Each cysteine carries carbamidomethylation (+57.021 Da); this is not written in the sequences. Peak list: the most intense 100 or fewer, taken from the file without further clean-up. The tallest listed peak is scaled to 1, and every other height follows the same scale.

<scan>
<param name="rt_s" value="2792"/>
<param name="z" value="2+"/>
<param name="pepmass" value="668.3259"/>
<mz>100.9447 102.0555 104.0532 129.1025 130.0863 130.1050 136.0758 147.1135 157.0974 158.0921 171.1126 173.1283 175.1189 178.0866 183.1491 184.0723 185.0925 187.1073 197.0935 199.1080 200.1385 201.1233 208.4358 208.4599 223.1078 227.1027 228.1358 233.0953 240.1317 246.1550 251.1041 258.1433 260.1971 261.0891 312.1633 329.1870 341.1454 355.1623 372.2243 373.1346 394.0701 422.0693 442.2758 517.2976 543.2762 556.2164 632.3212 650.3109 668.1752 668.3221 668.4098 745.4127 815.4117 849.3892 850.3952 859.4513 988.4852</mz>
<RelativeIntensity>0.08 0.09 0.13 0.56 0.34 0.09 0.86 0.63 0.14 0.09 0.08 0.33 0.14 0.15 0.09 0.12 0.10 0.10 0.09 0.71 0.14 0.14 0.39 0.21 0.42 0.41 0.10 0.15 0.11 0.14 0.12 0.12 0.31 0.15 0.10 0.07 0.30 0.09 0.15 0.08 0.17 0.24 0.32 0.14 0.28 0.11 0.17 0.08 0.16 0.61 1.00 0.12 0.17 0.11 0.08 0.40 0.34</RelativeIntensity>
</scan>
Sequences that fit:
- YSPENLDEQIK - 99%
Modifications: none
Elemental formula: C58H90N14O22
Calculated monoisotopic mass: 1334.6354 Da
Explained intensity: 46%
Observed mass: 1334.637 Da
Annotated peaks: 147.1135 (y1), 260.1971 (y2), 517.2976 (y4), 632.3212 (y5), 745.4127 (y6), 859.4513 (y7), 988.4852 (y8), 543.2762 (y9 2+), 251.1041 (b2), 129.1025 (y1-H2O), 130.0863 (y1-NH3), 233.0953 (b2-H2O), 223.1078 (a2), 668.3221 (parent 2+), 341.1454 (int. PEN), 373.1346 (int. DEQ), 102.0555 (immonium E), 136.0758 (immonium Y), 130.1050 (y1-H2O iso1)

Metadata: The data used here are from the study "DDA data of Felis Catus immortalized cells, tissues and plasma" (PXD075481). The sample was taken from Felis catus. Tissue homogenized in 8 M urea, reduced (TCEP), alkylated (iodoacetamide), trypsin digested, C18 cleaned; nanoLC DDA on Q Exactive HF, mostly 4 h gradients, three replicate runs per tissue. Recorded for this sample: material: brain tissue; health: healthy. Digestion: trypsin. Peptides were fragmented with HCD and the spectra were recorded on Q Exactive HF.